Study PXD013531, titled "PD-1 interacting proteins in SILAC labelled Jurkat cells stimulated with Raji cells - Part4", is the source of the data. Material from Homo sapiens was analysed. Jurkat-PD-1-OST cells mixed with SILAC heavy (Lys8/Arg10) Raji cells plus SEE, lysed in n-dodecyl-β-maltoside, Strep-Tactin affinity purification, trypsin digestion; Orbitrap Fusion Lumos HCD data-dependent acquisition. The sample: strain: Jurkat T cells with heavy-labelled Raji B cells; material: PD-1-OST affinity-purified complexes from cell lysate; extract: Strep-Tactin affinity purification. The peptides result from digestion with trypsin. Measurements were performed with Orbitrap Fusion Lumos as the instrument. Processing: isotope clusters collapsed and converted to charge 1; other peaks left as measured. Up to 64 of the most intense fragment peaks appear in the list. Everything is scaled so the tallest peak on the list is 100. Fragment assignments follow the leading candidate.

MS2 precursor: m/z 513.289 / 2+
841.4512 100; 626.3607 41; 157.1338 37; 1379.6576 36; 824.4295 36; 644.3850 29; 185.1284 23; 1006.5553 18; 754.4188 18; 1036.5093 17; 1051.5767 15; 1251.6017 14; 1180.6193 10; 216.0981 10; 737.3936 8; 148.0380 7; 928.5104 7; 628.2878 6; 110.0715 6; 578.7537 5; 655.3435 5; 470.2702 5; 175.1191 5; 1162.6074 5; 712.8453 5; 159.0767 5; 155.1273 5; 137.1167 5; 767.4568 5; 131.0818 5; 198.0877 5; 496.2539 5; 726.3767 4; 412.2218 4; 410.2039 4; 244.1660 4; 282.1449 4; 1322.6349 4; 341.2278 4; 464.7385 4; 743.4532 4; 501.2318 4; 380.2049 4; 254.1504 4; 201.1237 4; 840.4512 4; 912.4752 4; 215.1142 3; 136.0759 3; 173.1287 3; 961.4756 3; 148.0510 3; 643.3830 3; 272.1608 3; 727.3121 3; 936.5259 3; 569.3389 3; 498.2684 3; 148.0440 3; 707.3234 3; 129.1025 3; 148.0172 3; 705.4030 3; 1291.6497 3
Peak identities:
  155.1273 y1 +K[Label:13C(6)15N(2)]
  341.2278 y3 +SV
  470.2702 y4 +E
  569.3389 y5 +V
  626.3607 y6 +G
  754.4188 y7 +Q
  841.4512 y8 +S
  185.1284 b2 +AL
  272.1608 b3 +S
  137.1167 y1-H2O
  737.3936 y7-NH3
  824.4295 y8-NH3
  412.2218 y8-H2O++
  936.5259 y9-H2O
  254.1504 b3-H2O
  157.1338 a2
  244.1660 a3
  173.1287 int LS-CO
  198.0877 int SQ-H2O
  201.1237 int LS
  216.0981 int SQ
Candidates:
  ALSQGVESVK[Label:13C(6)15N(2)] (0.99)
Mods: a heavy SILAC label on K10
Formula: C37[13C]6H76N10[15N]2O16
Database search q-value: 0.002
From protein: Mitochondrial import inner membrane translocase subunit TIM44 (TIMM44, O43615)
Precursor neutral mass: 1024.563 Da